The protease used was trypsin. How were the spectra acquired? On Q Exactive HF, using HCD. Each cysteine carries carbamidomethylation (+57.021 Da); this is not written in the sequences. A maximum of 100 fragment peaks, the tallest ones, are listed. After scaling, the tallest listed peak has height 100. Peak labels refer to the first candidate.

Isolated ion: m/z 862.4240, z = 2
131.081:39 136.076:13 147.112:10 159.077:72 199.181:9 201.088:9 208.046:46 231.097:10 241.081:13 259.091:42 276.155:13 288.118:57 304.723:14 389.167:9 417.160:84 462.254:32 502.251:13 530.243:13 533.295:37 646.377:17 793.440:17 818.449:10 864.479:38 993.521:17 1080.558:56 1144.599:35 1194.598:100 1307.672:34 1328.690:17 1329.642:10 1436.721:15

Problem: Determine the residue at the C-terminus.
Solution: Lysine, i.e. K.

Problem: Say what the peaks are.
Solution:
1194.598 y11
417.160 b4
159.077 b2
288.118 b3
1080.558 y10
259.091 internal EE
131.081 a2
864.479 y8
533.295 y5
1307.672 y12
462.254 y4
793.440 y7
646.377 y6
993.521 y9
1436.721 y13
502.251 a5
530.243 b5
241.081 internal EE-18
276.155 y2
231.097 internal EE-28
147.112 y1
201.088 internal AE
389.167 a4

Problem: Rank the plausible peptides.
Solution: SAEEINSEAFLASVEK
Est. probability: 99%
Other possibilities: none in contention

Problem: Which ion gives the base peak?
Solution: m/z 1194.598 is identified as y11, representing the last 11 residues (NSEAFLASVEK), charge 1+.

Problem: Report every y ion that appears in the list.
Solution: y1, y2, y4, y5, y6, y7, y8, y9, y10, y11, y12 and y13.

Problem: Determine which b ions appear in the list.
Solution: b2, b3, b4 and b5.

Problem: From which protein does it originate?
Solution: Tetratricopeptide repeat protein 12 (TTC12, Q9H892), residues 75 to 90.